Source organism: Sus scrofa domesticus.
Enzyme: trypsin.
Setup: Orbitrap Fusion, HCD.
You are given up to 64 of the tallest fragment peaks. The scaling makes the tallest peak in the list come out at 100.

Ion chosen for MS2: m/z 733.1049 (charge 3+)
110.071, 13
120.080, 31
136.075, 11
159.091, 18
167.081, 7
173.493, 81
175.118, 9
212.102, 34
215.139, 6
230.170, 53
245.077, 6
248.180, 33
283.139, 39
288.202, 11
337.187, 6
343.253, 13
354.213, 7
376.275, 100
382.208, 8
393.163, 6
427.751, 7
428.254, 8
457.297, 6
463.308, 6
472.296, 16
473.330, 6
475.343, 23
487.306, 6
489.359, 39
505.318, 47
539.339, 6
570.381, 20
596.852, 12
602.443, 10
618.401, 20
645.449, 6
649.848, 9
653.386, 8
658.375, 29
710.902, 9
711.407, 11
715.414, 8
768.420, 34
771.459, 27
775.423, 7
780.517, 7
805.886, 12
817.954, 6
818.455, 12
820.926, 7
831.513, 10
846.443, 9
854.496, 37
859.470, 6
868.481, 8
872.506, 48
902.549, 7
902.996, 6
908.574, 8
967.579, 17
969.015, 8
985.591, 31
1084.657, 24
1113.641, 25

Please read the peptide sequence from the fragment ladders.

Since the precursor at m/z 733.1049 has charge 3+, its neutral mass is 2196.293 Da.

The y ladder begins at 19.018 (water plus a proton) and is read from the C-terminus:
y1 376.275: +357.257 = K(+229.16)
y2 505.318: +129.043 = E
y3 618.401: +113.083 = L/I
y5 831.513: +213.112 = a mass that would fit G + R, or N + V
y6 902.549: +71.036 = A
y8 1113.641: +211.092 = a mass that would fit N + P
What remains between the final y ion and the whole peptide (MH+)? 1083.66 = residues left unassigned

b series, N-terminal end first, starting from the mass of a proton (1.007):
b1 343.253: +342.246 = L/I with the terminal +229.16
b2 472.296: +129.043 = E
b3 658.375: +186.079 = W
b4 771.459: +113.084 = L/I
b5 872.506: +101.047 = T
b6 985.591: +113.085 = L/I
b7 1084.657: +99.066 = V

These steps get as far as [TMT6plex]-LEWLTLV[211.092 Da]A[213.112 Da]LEK[TMT6plex], leaving the gaps open. Any L could be I.

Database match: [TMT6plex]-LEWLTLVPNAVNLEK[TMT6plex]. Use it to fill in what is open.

- PN: calculated 211.096, observed 211.092
- VN: calculated 213.111, observed 213.112
The peptide's calculated mass is 2196.292 Da.

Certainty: 99%
Annotated peaks:
376.275: y1 +K[TMT6plex]
505.318: y2 +E
618.401: y3 +L
831.513: y5 +VN
902.549: y6 +A
1113.641: y8 +PN
343.253: b1 +[TMT6plex]-L
472.296: b2 +E
658.375: b3 +W
771.459: b4 +L
872.506: b5 +T
985.591: b6 +L
1084.657: b7 +V
487.306: y2-H2O
715.414: y4-NH3
854.496: b5-H2O
967.579: b6-H2O
212.102: internal-PN
215.139: internal-LT
283.139: internal-PNA
382.208: internal-VPNA
159.091: Imm-W
230.170: cleaved tag